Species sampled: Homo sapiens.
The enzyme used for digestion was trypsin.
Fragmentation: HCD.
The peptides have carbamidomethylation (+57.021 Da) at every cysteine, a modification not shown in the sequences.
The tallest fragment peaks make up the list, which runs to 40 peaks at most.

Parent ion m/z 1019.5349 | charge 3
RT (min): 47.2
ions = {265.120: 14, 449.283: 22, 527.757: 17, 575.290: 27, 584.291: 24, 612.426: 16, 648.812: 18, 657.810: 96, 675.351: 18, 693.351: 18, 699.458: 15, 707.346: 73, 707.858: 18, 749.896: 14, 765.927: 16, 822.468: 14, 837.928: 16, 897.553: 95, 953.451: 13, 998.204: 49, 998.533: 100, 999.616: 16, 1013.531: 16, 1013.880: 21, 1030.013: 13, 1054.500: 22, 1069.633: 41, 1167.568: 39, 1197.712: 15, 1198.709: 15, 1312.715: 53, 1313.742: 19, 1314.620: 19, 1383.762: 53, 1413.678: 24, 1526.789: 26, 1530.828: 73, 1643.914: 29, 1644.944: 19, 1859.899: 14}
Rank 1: YTPRGAGSYTIM[+15.9949]VLFADQATPTSPIRVK (99%)
Calculated monoisotopic mass: 3055.5801 Da
Precursor mass error: +0.9 ppm
Share of listed intensity explained: 87%
Cleavages seen: 16 of 27
From protein: Filamin-A (FLNA, P21333)
Position in protein: 838-865
Species: Homo sapiens
Order taken from the database: Y1-T2, P3-G5, A6-Y9, P21-T22, P24-K28
Ion assignments: b2 at 265.120, y8++ at 449.283, b10++ at 527.757, b5 at 575.290, b11++ at 584.291, y5 at 612.426, b12-H2O++ at 648.812, b12++ at 657.810, y6 at 699.458, b13++ at 707.346, y14++ at 765.927, y15++ at 822.468, y8 at 897.553, b9 at 953.451, p-CH4SO+++ at 998.204, p-CH4SO+++ isotope at 998.533, p-H2O+++ at 1013.531, b19++ at 1030.013, b10 at 1054.500, y10 at 1069.633, b11 at 1167.568, y11 at 1197.712, y11 isotope at 1198.709, y12 at 1312.715, b12 at 1314.620, y13 at 1383.762, b13 at 1413.678, b14 at 1526.789, y14 at 1530.828, y15 at 1643.914, b17 at 1859.899